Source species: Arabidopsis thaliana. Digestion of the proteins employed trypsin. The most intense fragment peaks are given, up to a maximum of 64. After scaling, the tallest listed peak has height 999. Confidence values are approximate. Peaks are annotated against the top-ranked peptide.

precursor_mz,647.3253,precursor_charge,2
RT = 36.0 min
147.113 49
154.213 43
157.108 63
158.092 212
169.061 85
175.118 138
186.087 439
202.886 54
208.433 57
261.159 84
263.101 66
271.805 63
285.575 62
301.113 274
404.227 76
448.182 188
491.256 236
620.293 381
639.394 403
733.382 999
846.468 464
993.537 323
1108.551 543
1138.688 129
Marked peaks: 157.108 is y1-18, 158.092 is a2, 169.061 is b2-17, 175.118 is y1, 186.087 is b2, 261.159 is internal-FI, 263.101 is internal-DF, 301.113 is b3, 404.227 is y4, 448.182 is b4, 491.256 is y5, 620.293 is y6, 733.382 is y7, 846.468 is y8, 993.537 is y9, 1108.551 is y10
Candidate: NADFIIESGATR
Confidence: firm
Mods: none
Formula: C55H88N16O20
Precursor error: -0.0 ppm
Matched intensity: 84%
Precursor neutral mass: 1292.636 Da
Order taken from the database: N1-A2, G9-T11